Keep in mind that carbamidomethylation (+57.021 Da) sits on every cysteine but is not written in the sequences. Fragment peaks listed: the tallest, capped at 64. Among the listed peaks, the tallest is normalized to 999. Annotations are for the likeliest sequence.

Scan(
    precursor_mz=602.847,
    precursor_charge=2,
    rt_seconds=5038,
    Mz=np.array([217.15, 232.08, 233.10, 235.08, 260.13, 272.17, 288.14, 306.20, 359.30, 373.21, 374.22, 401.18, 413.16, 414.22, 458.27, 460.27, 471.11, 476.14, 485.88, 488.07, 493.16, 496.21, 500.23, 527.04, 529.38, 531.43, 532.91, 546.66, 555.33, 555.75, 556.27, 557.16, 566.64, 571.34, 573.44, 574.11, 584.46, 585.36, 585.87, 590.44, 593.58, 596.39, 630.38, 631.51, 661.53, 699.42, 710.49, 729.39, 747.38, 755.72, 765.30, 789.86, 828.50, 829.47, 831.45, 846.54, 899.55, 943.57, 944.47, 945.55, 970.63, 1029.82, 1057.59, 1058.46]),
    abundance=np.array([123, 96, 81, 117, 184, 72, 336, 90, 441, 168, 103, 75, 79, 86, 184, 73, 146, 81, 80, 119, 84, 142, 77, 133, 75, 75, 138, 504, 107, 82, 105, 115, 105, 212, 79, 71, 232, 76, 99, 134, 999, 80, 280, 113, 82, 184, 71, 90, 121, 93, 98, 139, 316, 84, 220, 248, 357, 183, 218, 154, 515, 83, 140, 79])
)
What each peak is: {"260.13": "y2 +LK", "359.30": "y3 +V", "458.27": "y4 +V", "571.34": "y5 +L", "699.42": "y6 +Q", "828.50": "y7 +E", "899.55": "y8 +A", "970.63": "y9 +A", "485.88": "y9²⁺", "1057.59": "y10 +S", "529.38": "y10²⁺", "235.08": "b2 +FS", "306.20": "b3 +A", "747.38": "b7", "846.54": "b8 +V", "217.15": "b2-H2O", "288.14": "b3-H2O", "729.39": "b7-H2O", "593.58": "parent-H2O²⁺", "829.47": "y7+i"}
First choice: FSAAEQLVVLK
Estimated probability: 0.99
Modifications: none; Chemical formula: C56H93N13O16; Calculated mass: 1203.6863 Da; Matched intensity: 47%; Bond coverage: 9 of 10; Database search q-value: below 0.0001; Source protein: Polycystin domain-containing protein (AB1Y20_013341, A0AB34IKE0); Residues: 1312-1322; Species: Prymnesium parvum; Measured neutral mass: 1203.679 Da; Order taken from the database: L10-K11

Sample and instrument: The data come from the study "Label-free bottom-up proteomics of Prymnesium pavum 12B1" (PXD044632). Source species: Prymnesium parvum. Conditions of this sample: strain: 12B1; material: lyophilized cell pellet; extract: tryptic peptides (urea/SDS lysate). The peptides result from digestion with trypsin. Which instrument and fragmentation? Orbitrap Fusion and CID. Low-resolution MS/MS; allow 0.5 m/z on fragment masses.